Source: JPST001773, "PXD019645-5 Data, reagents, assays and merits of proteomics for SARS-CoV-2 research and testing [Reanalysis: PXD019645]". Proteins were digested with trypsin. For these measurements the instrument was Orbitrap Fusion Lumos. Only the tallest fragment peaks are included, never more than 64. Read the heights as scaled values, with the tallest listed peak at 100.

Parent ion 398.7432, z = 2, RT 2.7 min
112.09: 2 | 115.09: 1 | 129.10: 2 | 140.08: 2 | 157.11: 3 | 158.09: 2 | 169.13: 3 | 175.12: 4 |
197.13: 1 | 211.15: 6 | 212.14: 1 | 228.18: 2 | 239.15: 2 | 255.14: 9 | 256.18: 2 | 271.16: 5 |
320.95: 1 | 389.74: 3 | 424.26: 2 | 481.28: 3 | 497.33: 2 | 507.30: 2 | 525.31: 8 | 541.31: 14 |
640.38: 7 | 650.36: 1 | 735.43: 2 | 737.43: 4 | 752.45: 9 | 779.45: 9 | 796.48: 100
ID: RVPATPR, secure, 99%
Mods: none
Elemental formula: C34H61N13O9
Precursor error: +0.4 ppm
Matched intensity: 76%
Order not fixed by the main ion series: P3-A4
Explained peaks: prec 796.48, y5 541.31, y2-NH3 255.14, b5 525.31, y6 640.38, y1 175.12, y1-H2O 157.11, prec-H2O^2 389.74, b2 256.18, b2-NH3 239.15, a2 228.18, b5-H2O 507.30, immonium R-NH3 112.09, b4 424.26, y1-NH3 158.09